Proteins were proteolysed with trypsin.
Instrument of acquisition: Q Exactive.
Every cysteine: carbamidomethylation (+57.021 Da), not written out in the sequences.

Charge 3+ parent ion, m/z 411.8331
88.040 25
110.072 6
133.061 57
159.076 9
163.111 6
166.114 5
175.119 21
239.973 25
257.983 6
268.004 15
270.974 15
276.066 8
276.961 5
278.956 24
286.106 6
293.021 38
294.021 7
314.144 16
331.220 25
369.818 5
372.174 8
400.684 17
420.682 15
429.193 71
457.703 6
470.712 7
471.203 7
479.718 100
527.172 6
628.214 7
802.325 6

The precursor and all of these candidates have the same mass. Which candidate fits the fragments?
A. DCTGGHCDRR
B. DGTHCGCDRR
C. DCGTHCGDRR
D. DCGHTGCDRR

Final answer: A, DCTGGHCDRR. b and y ions that find a matching peak: 9 for A, 5 for B, 7 for C and 7 for D.

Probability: 99%
Ion assignments:
479.718,y8++
429.193,y7++
88.040,a1
331.220,y2
175.119,y1
400.684,y6++
420.682,y7-NH3++
159.076,TG internal
276.066,b2
372.174,y5++
470.712,y8-H2O++
628.214,b6
471.203,y8-NH3++
110.072,imm(H)
166.114,y2++